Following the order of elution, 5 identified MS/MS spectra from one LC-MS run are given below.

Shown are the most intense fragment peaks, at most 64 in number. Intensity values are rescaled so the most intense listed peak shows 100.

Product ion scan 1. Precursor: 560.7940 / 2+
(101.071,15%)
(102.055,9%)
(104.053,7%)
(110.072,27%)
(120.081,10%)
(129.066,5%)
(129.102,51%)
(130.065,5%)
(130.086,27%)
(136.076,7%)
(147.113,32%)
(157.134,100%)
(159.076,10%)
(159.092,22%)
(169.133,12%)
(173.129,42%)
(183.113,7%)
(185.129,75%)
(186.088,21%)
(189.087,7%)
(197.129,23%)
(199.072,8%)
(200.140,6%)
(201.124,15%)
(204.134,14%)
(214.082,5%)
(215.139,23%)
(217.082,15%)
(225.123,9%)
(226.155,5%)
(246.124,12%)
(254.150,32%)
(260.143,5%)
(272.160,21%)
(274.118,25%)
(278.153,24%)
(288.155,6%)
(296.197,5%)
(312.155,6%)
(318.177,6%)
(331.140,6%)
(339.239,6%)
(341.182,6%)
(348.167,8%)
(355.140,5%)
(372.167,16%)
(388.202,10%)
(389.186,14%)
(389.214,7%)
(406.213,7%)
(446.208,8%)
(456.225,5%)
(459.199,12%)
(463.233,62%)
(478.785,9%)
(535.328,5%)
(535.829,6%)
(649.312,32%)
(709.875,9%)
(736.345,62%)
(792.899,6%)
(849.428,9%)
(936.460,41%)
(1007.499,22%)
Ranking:
* IASLSWGQMK | 0.99
Error: -1.1 ppm
Protein's organism: Mus musculus
Assignments:
(101.071,15%) <immonium Q>
(102.055,9%) <none>
(104.053,7%) <immonium M>
(110.072,27%) <none>
(120.081,10%) <none>
(129.066,5%) <none>
(129.102,51%) <y1-H2O>
(130.065,5%) <none>
(130.086,27%) <y1-NH3>
(136.076,7%) <none>
(147.113,32%) <y1>
(157.134,100%) <a2>
(159.076,10%) <int AS>
(159.092,22%) <immonium W>
(169.133,12%) <none>
(173.129,42%) <int SL-CO>
(183.113,7%) <int SL-H2O>
(185.129,75%) <b2>
(186.088,21%) <int GQ>
(189.087,7%) <none>
(197.129,23%) <none>
(199.072,8%) <none>
(200.140,6%) <none>
(201.124,15%) <int SL>
(204.134,14%) <none>
(214.082,5%) <none>
(215.139,23%) <none>
(217.082,15%) <none>
(225.123,9%) <none>
(226.155,5%) <none>
(246.124,12%) <int SW-CO>
(254.150,32%) <b3-H2O>
(260.143,5%) <y2-H2O>
(272.160,21%) <b3>
(274.118,25%) <int SW>
(278.153,24%) <y2>
(288.155,6%) <int SLS>
(296.197,5%) <none>
(312.155,6%) <none>
(318.177,6%) <none>
(331.140,6%) <int SWG>
(339.239,6%) <none>
(341.182,6%) <none>
(348.167,8%) <none>
(355.140,5%) <none>
(372.167,16%) <int WGQ>
(388.202,10%) <y3-H2O>
(389.186,14%) <y3-NH3>
(389.214,7%) <none>
(406.213,7%) <y3>
(446.208,8%) <y4-NH3>
(456.225,5%) <none>
(459.199,12%) <int SWGQ>
(463.233,62%) <y4>
(478.785,9%) <none>
(535.328,5%) <none>
(535.829,6%) <none>
(649.312,32%) <y5>
(709.875,9%) <none>
(736.345,62%) <y6>
(792.899,6%) <none>
(849.428,9%) <y7>
(936.460,41%) <y8>
(1007.499,22%) <y9>

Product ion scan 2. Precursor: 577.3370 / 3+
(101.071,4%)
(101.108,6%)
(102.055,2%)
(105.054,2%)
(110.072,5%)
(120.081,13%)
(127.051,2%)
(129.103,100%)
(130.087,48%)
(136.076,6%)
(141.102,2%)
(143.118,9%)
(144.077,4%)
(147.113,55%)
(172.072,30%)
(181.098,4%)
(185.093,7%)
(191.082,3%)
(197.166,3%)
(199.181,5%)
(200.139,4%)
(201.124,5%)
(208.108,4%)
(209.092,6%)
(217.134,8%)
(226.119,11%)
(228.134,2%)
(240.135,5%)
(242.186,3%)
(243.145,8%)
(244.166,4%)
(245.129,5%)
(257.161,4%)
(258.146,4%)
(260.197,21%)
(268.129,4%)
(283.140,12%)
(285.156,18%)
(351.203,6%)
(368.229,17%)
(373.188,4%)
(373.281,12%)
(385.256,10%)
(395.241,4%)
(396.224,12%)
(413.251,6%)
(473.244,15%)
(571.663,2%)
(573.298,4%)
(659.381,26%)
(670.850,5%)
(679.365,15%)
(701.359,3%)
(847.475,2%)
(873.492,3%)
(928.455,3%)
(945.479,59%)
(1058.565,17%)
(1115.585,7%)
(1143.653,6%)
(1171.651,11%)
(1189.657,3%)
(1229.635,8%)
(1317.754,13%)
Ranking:
* KNGIPFQTRTVDILK | 0.90
Error: +0.3 ppm
Protein's organism: Mus musculus
Assignments:
(101.071,4%) <immonium Q>
(101.108,6%) <a1>
(102.055,2%) <none>
(105.054,2%) <none>
(110.072,5%) <none>
(120.081,13%) <immonium F>
(127.051,2%) <none>
(129.103,100%) <y1-H2O>
(130.087,48%) <y1-NH3>
(136.076,6%) <none>
(141.102,2%) <none>
(143.118,9%) <none>
(144.077,4%) <none>
(147.113,55%) <y1>
(172.072,30%) <none>
(181.098,4%) <none>
(185.093,7%) <none>
(191.082,3%) <none>
(197.166,3%) <none>
(199.181,5%) <none>
(200.139,4%) <none>
(201.124,5%) <none>
(208.108,4%) <none>
(209.092,6%) <none>
(217.134,8%) <none>
(226.119,11%) <b2-NH3>
(228.134,2%) <none>
(240.135,5%) <none>
(242.186,3%) <y2-H2O>
(243.145,8%) <b2>
(244.166,4%) <none>
(245.129,5%) <none>
(257.161,4%) <none>
(258.146,4%) <none>
(260.197,21%) <y2>
(268.129,4%) <none>
(283.140,12%) <b3-NH3>
(285.156,18%) <int NGI>
(351.203,6%) <none>
(368.229,17%) <none>
(373.188,4%) <int PFQ>
(373.281,12%) <y3>
(385.256,10%) <a4>
(395.241,4%) <b4-H2O>
(396.224,12%) <b4-NH3>
(413.251,6%) <b4>
(473.244,15%) <none>
(571.663,2%) <precursor-NH3^3>
(573.298,4%) <none>
(659.381,26%) <y11^2>
(670.850,5%) <b12-NH3^2>
(679.365,15%) <b12^2>
(701.359,3%) <none>
(847.475,2%) <none>
(873.492,3%) <none>
(928.455,3%) <none>
(945.479,59%) <none>
(1058.565,17%) <none>
(1115.585,7%) <none>
(1143.653,6%) <none>
(1171.651,11%) <none>
(1189.657,3%) <none>
(1229.635,8%) <none>
(1317.754,13%) <y11>

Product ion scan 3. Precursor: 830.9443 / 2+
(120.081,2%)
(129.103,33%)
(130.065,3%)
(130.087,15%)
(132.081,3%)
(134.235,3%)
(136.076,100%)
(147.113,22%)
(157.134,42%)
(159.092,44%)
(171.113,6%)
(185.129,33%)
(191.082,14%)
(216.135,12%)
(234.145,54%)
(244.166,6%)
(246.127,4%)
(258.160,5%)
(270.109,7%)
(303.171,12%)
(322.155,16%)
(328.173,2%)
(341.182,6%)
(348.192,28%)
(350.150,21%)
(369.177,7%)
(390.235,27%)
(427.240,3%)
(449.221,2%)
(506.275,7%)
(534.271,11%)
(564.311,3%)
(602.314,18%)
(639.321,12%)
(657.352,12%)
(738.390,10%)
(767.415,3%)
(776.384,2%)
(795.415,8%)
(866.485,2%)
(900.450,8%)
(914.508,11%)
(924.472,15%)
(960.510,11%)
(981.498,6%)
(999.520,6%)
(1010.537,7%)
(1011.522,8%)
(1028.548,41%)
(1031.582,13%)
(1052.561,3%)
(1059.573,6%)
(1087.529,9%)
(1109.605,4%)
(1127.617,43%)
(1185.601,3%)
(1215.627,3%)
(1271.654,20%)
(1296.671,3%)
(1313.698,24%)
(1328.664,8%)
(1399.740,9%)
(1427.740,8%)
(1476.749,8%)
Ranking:
* ALYWVNGRVPDGVSK | 0.99
Error: +0.5 ppm
Protein's organism: Mus musculus
Assignments:
(120.081,2%) <none>
(129.103,33%) <y1-H2O>
(130.065,3%) <none>
(130.087,15%) <y1-NH3>
(132.081,3%) <none>
(134.235,3%) <none>
(136.076,100%) <immonium Y>
(147.113,22%) <y1>
(157.134,42%) <a2>
(159.092,44%) <immonium W>
(171.113,6%) <none>
(185.129,33%) <b2>
(191.082,14%) <none>
(216.135,12%) <y2-H2O>
(234.145,54%) <y2>
(244.166,6%) <none>
(246.127,4%) <none>
(258.160,5%) <none>
(270.109,7%) <int PDG>
(303.171,12%) <none>
(322.155,16%) <int YW-CO>
(328.173,2%) <int NGR>
(341.182,6%) <none>
(348.192,28%) <b3>
(350.150,21%) <int YW>
(369.177,7%) <int VPDG>
(390.235,27%) <y4>
(427.240,3%) <int VNGR>
(449.221,2%) <int YWV>
(506.275,7%) <a4>
(534.271,11%) <b4>
(564.311,3%) <y11^2>
(602.314,18%) <y6>
(639.321,12%) <none>
(657.352,12%) <y12^2>
(738.390,10%) <none>
(767.415,3%) <none>
(776.384,2%) <none>
(795.415,8%) <none>
(866.485,2%) <none>
(900.450,8%) <none>
(914.508,11%) <y9>
(924.472,15%) <none>
(960.510,11%) <b8>
(981.498,6%) <none>
(999.520,6%) <none>
(1010.537,7%) <y10-H2O>
(1011.522,8%) <y10-NH3>
(1028.548,41%) <y10>
(1031.582,13%) <a9>
(1052.561,3%) <none>
(1059.573,6%) <b9>
(1087.529,9%) <none>
(1109.605,4%) <y11-H2O>
(1127.617,43%) <y11>
(1185.601,3%) <none>
(1215.627,3%) <none>
(1271.654,20%) <b11>
(1296.671,3%) <y12-NH3>
(1313.698,24%) <y12>
(1328.664,8%) <b12>
(1399.740,9%) <a13>
(1427.740,8%) <b13>
(1476.749,8%) <y13>

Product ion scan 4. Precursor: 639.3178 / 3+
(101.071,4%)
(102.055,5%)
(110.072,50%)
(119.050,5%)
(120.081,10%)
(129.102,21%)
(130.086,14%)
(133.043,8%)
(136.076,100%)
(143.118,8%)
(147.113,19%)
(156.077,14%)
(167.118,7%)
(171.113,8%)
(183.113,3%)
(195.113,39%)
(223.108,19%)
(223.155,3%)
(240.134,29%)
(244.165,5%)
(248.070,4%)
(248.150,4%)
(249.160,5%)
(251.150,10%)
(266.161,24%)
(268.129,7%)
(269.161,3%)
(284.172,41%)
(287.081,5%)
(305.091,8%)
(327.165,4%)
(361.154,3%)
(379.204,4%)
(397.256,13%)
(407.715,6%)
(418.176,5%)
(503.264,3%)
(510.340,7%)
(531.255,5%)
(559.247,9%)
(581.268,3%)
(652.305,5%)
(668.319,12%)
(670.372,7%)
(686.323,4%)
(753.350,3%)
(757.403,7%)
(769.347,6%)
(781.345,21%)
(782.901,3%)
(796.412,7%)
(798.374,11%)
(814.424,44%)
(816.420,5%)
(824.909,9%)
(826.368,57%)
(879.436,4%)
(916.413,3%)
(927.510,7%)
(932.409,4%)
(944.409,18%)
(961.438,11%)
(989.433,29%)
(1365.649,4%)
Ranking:
* LC[+57.0215]VEGAALIYEYC[+57.0215]NLK | 0.85
* something else | 0.15
Error: +5.0 ppm
Protein's organism: Mus musculus
Assignments:
(101.071,4%) <none>
(102.055,5%) <immonium E>
(110.072,50%) <none>
(119.050,5%) <none>
(120.081,10%) <none>
(129.102,21%) <y1-H2O>
(130.086,14%) <y1-NH3>
(133.043,8%) <immonium C(cam)>
(136.076,100%) <immonium Y>
(143.118,8%) <none>
(147.113,19%) <y1>
(156.077,14%) <none>
(167.118,7%) <none>
(171.113,8%) <none>
(183.113,3%) <none>
(195.113,39%) <none>
(223.108,19%) <none>
(223.155,3%) <none>
(240.134,29%) <none>
(244.165,5%) <none>
(248.070,4%) <none>
(248.150,4%) <none>
(249.160,5%) <none>
(251.150,10%) <none>
(266.161,24%) <none>
(268.129,7%) <none>
(269.161,3%) <none>
(284.172,41%) <none>
(287.081,5%) <none>
(305.091,8%) <none>
(327.165,4%) <none>
(361.154,3%) <none>
(379.204,4%) <none>
(397.256,13%) <none>
(407.715,6%) <none>
(418.176,5%) <none>
(503.264,3%) <none>
(510.340,7%) <none>
(531.255,5%) <a5>
(559.247,9%) <b5>
(581.268,3%) <none>
(652.305,5%) <none>
(668.319,12%) <none>
(670.372,7%) <none>
(686.323,4%) <none>
(753.350,3%) <none>
(757.403,7%) <none>
(769.347,6%) <none>
(781.345,21%) <none>
(782.901,3%) <none>
(796.412,7%) <b8-H2O>
(798.374,11%) <none>
(814.424,44%) <b8>
(816.420,5%) <none>
(824.909,9%) <none>
(826.368,57%) <y6>
(879.436,4%) <none>
(916.413,3%) <none>
(927.510,7%) <b9>
(932.409,4%) <none>
(944.409,18%) <none>
(961.438,11%) <none>
(989.433,29%) <y7>
(1365.649,4%) <none>

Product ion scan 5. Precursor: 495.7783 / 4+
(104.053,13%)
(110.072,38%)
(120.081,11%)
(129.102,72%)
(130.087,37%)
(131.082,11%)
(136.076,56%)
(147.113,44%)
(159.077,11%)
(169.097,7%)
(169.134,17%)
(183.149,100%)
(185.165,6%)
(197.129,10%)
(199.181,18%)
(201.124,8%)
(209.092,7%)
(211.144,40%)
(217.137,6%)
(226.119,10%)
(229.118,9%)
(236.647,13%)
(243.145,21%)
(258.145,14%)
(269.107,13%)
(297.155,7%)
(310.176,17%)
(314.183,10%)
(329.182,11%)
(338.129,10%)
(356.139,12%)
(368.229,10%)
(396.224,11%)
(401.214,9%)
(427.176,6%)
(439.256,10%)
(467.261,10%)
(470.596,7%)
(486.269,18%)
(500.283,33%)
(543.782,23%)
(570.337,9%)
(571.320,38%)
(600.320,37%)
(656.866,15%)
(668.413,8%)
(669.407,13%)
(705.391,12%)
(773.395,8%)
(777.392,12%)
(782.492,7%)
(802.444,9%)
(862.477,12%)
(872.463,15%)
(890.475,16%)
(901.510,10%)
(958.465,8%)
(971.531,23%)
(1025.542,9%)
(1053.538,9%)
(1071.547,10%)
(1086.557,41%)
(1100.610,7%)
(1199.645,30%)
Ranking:
* NKTGVAPIIDVVRSGYYK | 0.99
Error: +0.0 ppm
Protein's organism: Mus musculus
Assignments:
(104.053,13%) <none>
(110.072,38%) <none>
(120.081,11%) <none>
(129.102,72%) <y1-H2O>
(130.087,37%) <y1-NH3>
(131.082,11%) <int TG-CO>
(136.076,56%) <immonium Y>
(147.113,44%) <y1>
(159.077,11%) <int TG>
(169.097,7%) <int AP>
(169.134,17%) <none>
(183.149,100%) <int PI-CO>
(185.165,6%) <none>
(197.129,10%) <none>
(199.181,18%) <none>
(201.124,8%) <int ID-CO>
(209.092,7%) <none>
(211.144,40%) <int PI>
(217.137,6%) <none>
(226.119,10%) <b2-NH3>
(229.118,9%) <int ID>
(236.647,13%) <none>
(243.145,21%) <b2>
(258.145,14%) <int TGV>
(269.107,13%) <none>
(297.155,7%) <none>
(310.176,17%) <y2>
(314.183,10%) <none>
(329.182,11%) <int TGVA>
(338.129,10%) <none>
(356.139,12%) <none>
(368.229,10%) <none>
(396.224,11%) <none>
(401.214,9%) <b4>
(427.176,6%) <none>
(439.256,10%) <b9-NH3^2>
(467.261,10%) <none>
(470.596,7%) <y12^3>
(486.269,18%) <y8^2>
(500.283,33%) <b5>
(543.782,23%) <y9^2>
(570.337,9%) <none>
(571.320,38%) <b6>
(600.320,37%) <y10^2>
(656.866,15%) <y11^2>
(668.413,8%) <none>
(669.407,13%) <none>
(705.391,12%) <y12^2>
(773.395,8%) <y6>
(777.392,12%) <none>
(782.492,7%) <none>
(802.444,9%) <none>
(862.477,12%) <none>
(872.463,15%) <y7>
(890.475,16%) <none>
(901.510,10%) <none>
(958.465,8%) <none>
(971.531,23%) <y8>
(1025.542,9%) <none>
(1053.538,9%) <none>
(1071.547,10%) <none>
(1086.557,41%) <y9>
(1100.610,7%) <none>
(1199.645,30%) <y10>

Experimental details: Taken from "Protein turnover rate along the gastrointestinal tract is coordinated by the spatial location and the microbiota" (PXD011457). The sample material stems from Mus musculus. The sample: fraction: SAX fraction pH 11. Proteins were cut into peptides with trypsin. The method of fragmentation was HCD.